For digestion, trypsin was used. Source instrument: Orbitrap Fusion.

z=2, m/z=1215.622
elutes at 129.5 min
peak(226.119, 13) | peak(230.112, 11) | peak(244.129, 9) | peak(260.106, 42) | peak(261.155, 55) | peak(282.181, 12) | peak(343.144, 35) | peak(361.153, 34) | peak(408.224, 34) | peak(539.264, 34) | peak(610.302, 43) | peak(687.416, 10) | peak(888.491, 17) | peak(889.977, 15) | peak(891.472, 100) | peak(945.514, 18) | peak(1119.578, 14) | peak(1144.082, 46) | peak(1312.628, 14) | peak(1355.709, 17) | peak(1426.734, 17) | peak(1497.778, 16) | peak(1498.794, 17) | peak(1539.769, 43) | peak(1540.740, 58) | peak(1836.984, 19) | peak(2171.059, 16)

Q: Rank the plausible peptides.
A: MQTYAGPALAAHVIDPAIAMFNK
ID confidence: 99%

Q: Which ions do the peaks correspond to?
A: 261.155 = y2 +NK; 408.224 = y3 +F; 539.264 = y4 +M; 610.302 = y5 +A; 891.472 = y8 +PAI; 1119.578 = y10 +ID; 1355.709 = y12 +HV; 1426.734 = y13 +A; 1497.778 = y14 +A; 889.977 = y17++ +PAL; 260.106 = b2 +MQ; 361.153 = b3 +T; 1539.769 = b15; 244.129 = y2-NH3; 343.144 = b3-H2O; 226.119 = internal AGP; 230.112 = internal QT; 282.181 = internal PAL; 1498.794 = y14 isotope

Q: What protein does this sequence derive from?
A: Bacterial extracellular solute-binding protein, family 7 (SPO2606, Q5LQ89, Ruegeria pomeroyi), residues 34 to 56.